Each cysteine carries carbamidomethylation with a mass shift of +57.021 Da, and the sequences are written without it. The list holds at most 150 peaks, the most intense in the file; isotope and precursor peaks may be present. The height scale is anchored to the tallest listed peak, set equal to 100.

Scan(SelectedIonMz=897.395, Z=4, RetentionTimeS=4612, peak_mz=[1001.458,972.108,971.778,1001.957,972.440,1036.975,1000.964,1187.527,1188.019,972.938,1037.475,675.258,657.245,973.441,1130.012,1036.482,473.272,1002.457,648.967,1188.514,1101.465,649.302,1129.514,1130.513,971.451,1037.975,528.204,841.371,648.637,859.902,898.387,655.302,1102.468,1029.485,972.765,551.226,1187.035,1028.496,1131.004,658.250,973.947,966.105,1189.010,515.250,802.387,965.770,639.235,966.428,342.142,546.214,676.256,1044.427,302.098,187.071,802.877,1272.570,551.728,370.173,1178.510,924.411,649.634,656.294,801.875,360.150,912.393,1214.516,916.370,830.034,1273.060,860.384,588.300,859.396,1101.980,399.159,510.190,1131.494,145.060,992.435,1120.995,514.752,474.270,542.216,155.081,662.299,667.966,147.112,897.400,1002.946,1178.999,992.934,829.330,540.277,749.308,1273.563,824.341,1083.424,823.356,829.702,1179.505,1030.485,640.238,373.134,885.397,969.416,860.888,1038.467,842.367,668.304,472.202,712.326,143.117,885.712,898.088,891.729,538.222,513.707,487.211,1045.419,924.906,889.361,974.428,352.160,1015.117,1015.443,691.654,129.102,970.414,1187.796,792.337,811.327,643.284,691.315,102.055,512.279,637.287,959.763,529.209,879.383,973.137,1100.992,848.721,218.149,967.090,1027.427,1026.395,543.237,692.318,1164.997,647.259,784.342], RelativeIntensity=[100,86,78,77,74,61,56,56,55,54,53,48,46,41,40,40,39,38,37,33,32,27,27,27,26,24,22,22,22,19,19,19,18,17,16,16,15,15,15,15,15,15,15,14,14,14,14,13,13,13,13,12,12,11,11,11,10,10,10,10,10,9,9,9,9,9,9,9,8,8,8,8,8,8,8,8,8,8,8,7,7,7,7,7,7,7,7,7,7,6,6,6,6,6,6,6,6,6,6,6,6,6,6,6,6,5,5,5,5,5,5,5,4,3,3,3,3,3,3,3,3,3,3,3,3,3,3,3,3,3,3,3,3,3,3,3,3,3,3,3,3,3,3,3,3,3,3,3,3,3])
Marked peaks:
mz,ion
147.11,y1
218.15,y2
473.27,y5
588.30,y6
1029.49,y10
515.25,y10^2+
802.39,y15^2+
859.90,y16^2+
924.41,y17^2+
648.97,y18^3+
1001.46,y19^2+
667.97,y19^3+
1036.98,y20^2+
1187.04,y23^2+
971.45,y29^3+
145.06,b2
360.15,b5
546.21,b7
675.26,b8
829.33,b10
916.37,b11
1044.43,b12
1101.47,b13
1214.52,b14
129.10,y1-H2O
992.44,y19-H2O^2+
1121.00,y22-H2O^2+
1178.51,y23-NH3^2+
342.14,b5-H2O
399.16,b6-H2O
528.20,b7-H2O
657.25,b8-H2O
811.33,b10-H2O
1026.40,b12-H2O
1083.42,b13-H2O
897.40,prec^4+
155.08,int. PG
187.07,int. GE
302.10,int. EN[+0.9840]G
370.17,int. PGSQ
373.13,int. QEN[+0.9840]
540.28,int. PGSQGL
102.06,Imm-E
474.27,y5 isotope
529.21,b7-H2O isotope
649.30,y18^3+ isotope
649.63,y18^3+ 2nd isotope
658.25,b8-H2O isotope
668.30,y19^3+ isotope
676.26,b8 isotope
924.91,y17^2+ isotope
971.78,y29^3+ isotope
972.11,y29^3+ 2nd isotope
972.44,y29^3+ 3rd isotope
992.93,y19-H2O^2+ isotope
1001.96,y19^2+ isotope
1002.46,y19^2+ 2nd isotope
1030.49,y10 isotope
1037.48,y20^2+ isotope
1037.98,y20^2+ 2nd isotope
1102.47,b13 isotope
Leading candidate: SGGGTGEEPGSQGLNGEAGPEDSTRETPSQEN[+0.9840]GPTAK
Probability: 0.98
Mods: deamidation on N32 | Formula: C142H224N44O65 | Monoisotopic mass: 3585.5575 Da | Protein match: Protein phosphatase 1G (PPM1G, O15355) | Residues: 173-209 | Precursor neutral mass: 3585.551 Da

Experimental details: Organism(s): Homo sapiens. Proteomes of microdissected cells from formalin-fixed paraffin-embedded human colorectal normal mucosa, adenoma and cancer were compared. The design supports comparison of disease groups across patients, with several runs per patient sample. Experimental condition: material: colorectal tissue, microdissected cells (FFPE); clinical group: adenoma. The digestion used trypsin. Ions fragmented via HCD.